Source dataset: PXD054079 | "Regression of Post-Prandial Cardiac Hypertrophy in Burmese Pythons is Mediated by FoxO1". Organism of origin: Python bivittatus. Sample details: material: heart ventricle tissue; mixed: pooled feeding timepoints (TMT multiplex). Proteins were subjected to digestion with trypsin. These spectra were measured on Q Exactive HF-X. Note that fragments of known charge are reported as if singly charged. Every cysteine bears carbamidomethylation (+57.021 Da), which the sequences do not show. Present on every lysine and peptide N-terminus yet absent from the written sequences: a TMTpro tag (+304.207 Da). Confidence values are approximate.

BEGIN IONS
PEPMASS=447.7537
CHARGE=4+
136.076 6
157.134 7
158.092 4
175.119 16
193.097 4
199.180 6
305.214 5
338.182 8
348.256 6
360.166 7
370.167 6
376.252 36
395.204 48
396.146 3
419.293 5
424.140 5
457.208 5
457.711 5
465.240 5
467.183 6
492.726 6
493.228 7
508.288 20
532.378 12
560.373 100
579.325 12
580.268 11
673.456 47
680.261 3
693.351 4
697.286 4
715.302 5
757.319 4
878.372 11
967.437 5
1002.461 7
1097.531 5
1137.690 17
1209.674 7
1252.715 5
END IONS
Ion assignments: y1 +R (175.12) | y2 +Y (338.18) | y3 +G (395.20) | y4 +L (508.29) | y5 +A (579.33) | y10 (1002.46) | b1 +A (376.25) | b3 +AL (560.37) | b4 +L (673.46) | b10 (1209.67) | y1-NH3 (158.09) | y7-H2O (757.32) | y9-H2O²⁺ (457.21) | y10-H2O²⁺ (492.73) | y11-H2O (1097.53) | a1 (348.26) | a2 (419.29) | a3 (532.38) | imm Y (136.08) | whole tag (305.21) | y9-H2O²⁺+i (457.71) | y10-H2O²⁺+i (493.23)
Candidate sequences:
1) AALLLAGVGDALGYR + an aluminium ion in place of three protons (+23.958 Da) (site open) (fairly confident)
Organism: Python bivittatus | Precursor neutral mass: 1786.986 Da